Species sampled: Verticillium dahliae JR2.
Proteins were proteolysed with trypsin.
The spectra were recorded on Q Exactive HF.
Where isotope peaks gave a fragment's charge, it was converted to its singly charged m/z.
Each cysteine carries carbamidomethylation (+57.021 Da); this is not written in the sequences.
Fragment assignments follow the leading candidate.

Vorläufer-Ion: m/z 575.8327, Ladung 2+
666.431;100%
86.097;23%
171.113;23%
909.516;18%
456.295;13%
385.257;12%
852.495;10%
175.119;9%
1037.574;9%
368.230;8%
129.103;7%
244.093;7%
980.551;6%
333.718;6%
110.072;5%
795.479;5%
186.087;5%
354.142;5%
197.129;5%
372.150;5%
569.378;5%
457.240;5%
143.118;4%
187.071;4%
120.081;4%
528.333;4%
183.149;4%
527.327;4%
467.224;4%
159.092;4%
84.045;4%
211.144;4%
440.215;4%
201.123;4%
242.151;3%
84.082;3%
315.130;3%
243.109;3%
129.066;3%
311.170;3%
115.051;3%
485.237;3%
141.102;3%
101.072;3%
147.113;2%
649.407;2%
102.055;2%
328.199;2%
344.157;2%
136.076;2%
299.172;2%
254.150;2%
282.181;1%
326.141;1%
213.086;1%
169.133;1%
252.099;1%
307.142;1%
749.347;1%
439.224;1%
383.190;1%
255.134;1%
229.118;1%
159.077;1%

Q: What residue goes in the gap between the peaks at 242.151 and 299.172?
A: The gap comes to 57.021. The residue that fits is glycine (G), residue mass 57.021.

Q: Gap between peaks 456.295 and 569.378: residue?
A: Gap: 113.083 | Match: leucine or isoleucine (L/I) | Residue mass: 113.084

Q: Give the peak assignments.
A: y1 at 175.119, y3 at 385.257, y4 at 456.295, y5 at 569.378, y6 at 666.431, y6^2 at 333.718, y7 at 795.479, y8 at 852.495, y9 at 909.516, y10 at 980.551, y11 at 1037.574, b2 at 171.113, b3 at 242.151, b4 at 299.172, b6 at 485.237, y3-NH3 at 368.230, y6-NH3 at 649.407, b6-H2O at 467.224, a2 at 143.118, a6 at 457.240, GA-CO internal at 101.072, GG internal at 115.051, GA internal at 129.066, GE-CO internal at 159.077, PI-CO internal at 183.149, GAG internal at 186.087, GE internal at 187.071, PI internal at 211.144, GAGG internal at 243.109, GGE internal at 244.093, PIA internal at 282.181, AGGE internal at 315.130, Imm-E-H2O at 84.045, Imm-L/I at 86.097, Imm-E at 102.055

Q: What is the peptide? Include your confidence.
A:
- LGAGGEPIAPLR (99%)

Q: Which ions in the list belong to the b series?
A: b2, b3, b4 and b6.

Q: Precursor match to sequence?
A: The mass error is +0.2 ppm, as the calculated m/z is 575.8326.

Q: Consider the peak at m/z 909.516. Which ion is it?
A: m/z 909.516, ion y9, the last 9 residues (GGEPIAPLR), charge 1+.

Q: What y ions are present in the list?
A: y1, y3, y4, y5, y6, y7, y8, y9, y10 and y11.